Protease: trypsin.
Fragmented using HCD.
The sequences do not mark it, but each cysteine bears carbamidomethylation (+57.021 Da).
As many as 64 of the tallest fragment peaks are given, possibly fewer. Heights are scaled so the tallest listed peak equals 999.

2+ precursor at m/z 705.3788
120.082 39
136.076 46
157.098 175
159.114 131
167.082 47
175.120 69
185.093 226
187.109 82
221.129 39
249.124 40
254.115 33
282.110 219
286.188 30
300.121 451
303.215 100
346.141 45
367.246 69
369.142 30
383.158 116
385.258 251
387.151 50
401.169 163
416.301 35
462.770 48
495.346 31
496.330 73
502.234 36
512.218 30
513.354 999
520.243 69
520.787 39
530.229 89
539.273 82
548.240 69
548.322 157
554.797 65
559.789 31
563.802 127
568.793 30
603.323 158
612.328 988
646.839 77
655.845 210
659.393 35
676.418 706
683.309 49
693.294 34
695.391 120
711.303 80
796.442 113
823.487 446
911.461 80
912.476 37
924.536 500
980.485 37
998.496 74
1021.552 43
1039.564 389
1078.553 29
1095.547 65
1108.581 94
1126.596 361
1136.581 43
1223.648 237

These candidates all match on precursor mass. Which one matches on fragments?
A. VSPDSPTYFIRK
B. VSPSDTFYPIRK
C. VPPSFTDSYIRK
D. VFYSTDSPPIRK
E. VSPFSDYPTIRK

B fits best.

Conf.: 99%
Marked peaks: 513.35 -> y4, 612.33 -> y10²⁺, 676.42 -> y5, 924.54 -> y7, 300.12 -> PSD internal, 823.49 -> y6, 1039.56 -> y8, 1126.60 -> y9, 1223.65 -> y10, 185.09 -> SP internal, 282.11 -> PSD-H2O internal, 655.85 -> y11²⁺, 157.10 -> SP-CO internal, 401.17 -> PSDT internal, 603.32 -> y10-H2O²⁺, 159.11 -> a2, 563.80 -> y9²⁺, 303.22 -> y2, 1108.58 -> y9-H2O, 187.11 -> b2, 711.30 -> PSDTFY internal, 646.84 -> y11-H2O²⁺, 496.33 -> y4-NH3, 367.25 -> PIR internal, 548.24 -> PSDTF internal, 554.80 -> y9-H2O²⁺, 387.15 -> SPSD internal, 462.77 -> y7²⁺, 167.08 -> SP-H2O internal, 136.08 -> immonium Y, 1021.55 -> y8-H2O, 249.12 -> TF internal, 120.08 -> immonium F, 221.13 -> TF-CO internal, 659.39 -> y5-NH3, 416.30 -> y3, 495.35 -> y4-H2O, 286.19 -> y2-NH3